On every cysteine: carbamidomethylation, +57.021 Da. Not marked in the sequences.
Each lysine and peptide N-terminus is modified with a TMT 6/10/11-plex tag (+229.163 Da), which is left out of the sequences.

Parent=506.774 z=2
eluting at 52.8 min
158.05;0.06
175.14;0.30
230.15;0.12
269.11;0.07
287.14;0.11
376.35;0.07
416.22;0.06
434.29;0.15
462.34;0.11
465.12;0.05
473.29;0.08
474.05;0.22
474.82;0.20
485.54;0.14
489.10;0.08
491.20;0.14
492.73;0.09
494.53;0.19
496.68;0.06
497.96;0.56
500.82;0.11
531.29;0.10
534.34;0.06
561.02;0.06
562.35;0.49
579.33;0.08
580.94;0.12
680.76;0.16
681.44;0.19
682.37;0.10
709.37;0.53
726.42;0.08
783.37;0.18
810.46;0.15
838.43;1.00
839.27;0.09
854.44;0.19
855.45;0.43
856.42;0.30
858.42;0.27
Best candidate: GFGAFER (prob. 0.99)
Taxon: Homo sapiens
Assignments:
b6: 838.43
parent-H2O++: 497.96
b5: 709.37
b4: 562.35
y1: 175.14
a5: 681.44
a6: 810.46
b2: 434.29
b3: 491.20
b1 or y2-NH3: 287.14
b6 13C: 839.27
y6: 726.42
b3-H2O: 473.29
y5: 579.33
b2-H2O: 416.22
y1-NH3: 158.05
a4: 534.34

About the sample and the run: The sample comes from Homo sapiens. Sample conditions: fraction: 5. Proteins were subjected to digestion with trypsin. The fragmentation method was CID, and the measurements were made on Orbitrap Fusion Lumos. Expect fragment mass errors of up to 0.5 m/z.